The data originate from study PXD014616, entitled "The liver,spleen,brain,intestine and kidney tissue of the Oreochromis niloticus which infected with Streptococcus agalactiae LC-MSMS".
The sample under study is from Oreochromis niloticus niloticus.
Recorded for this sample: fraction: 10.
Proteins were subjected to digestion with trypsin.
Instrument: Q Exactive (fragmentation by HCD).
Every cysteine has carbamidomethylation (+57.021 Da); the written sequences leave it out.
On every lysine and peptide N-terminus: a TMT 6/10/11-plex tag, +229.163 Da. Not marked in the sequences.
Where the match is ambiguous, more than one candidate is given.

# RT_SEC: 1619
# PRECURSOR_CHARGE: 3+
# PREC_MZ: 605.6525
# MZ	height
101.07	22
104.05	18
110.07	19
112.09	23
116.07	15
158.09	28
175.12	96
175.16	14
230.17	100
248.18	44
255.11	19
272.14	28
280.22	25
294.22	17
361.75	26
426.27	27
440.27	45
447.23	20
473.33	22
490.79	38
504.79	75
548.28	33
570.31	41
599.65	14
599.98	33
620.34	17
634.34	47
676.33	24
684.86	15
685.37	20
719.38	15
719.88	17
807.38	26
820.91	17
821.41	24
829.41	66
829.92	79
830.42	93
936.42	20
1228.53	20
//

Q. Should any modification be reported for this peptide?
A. Modifications to report: none.

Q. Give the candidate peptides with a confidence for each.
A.
* KYEEMQTSANR [0.99]

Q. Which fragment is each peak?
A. 101.07 [immonium Q], 104.05 [immonium M], 112.09 [immonium R-NH3], 158.09 [y1-NH3], 175.12 [y1], 230.17 [whole tag], 272.14 [y2-NH3], 294.22 [b1^2+], 440.27 [b3^2+], 447.23 [y4], 504.79 [b4^2+], 548.28 [y5], 570.31 [b5^2+], 599.65 [precursor-H2O^3+], 599.98 [precursor-NH3^3+], 634.34 [b6^2+], 676.33 [y6], 684.86 [b7^2+], 685.37 [b7^2+ isotope], 719.38 [b8-H2O^2+], 719.88 [b8-H2O^2+ isotope], 807.38 [y7], 936.42 [y8], 1228.53 [y10]

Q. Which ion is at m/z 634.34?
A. At m/z 634.34: b6^2+, corresponding to the first 6 residues (KYEEMQ), charge 2+.

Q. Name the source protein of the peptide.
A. Keratin 8 (krt8, I3JRI8), residues 306 to 316.

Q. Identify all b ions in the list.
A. b1, b3, b4, b5, b6 and b7.